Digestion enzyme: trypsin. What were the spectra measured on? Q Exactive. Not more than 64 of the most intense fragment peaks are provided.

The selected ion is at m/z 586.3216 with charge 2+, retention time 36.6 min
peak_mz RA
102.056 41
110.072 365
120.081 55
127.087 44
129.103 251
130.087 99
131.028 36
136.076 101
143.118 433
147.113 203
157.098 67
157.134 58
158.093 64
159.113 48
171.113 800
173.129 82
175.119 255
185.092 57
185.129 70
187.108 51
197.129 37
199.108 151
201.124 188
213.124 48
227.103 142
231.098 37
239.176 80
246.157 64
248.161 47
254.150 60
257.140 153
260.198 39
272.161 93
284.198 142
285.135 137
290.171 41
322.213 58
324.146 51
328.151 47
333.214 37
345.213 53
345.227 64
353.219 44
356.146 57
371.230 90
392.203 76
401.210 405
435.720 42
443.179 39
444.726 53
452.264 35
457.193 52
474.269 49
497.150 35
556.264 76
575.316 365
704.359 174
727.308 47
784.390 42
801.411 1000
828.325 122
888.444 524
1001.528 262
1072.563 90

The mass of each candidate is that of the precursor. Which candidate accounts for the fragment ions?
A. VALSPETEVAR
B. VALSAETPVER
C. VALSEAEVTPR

Answer: A
A count of matched b and y ions gives 15 for A, 10 for B and 10 for C.

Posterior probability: 99%
Peaks accounted for: imm. E at 102.056, a2 at 143.118, int SP-CO at 157.098, int AL-CO at 157.134, y1-NH3 at 158.093, b2 at 171.113, int LS-CO at 173.129, y1 at 175.119, int SP at 185.092, int AL at 185.129, int PE-CO at 199.108, int LS at 201.124, int PE at 227.103, int ET at 231.098, y2 at 246.157, int ALS-H2O at 254.150, int ALS at 272.161, b3 at 284.198, int PET at 328.151, y3 at 345.227, b4-H2O at 353.219, b4 at 371.230, y7-H2O++ at 392.203, y7++ at 401.210, y8-H2O++ at 435.720, y8++ at 444.726, int PETE at 457.193, y4 at 474.269, int PETEV at 556.264, y5 at 575.316, y6 at 704.359, y7-NH3 at 784.390, y7 at 801.411, y8 at 888.444, y9 at 1001.528, y10 at 1072.563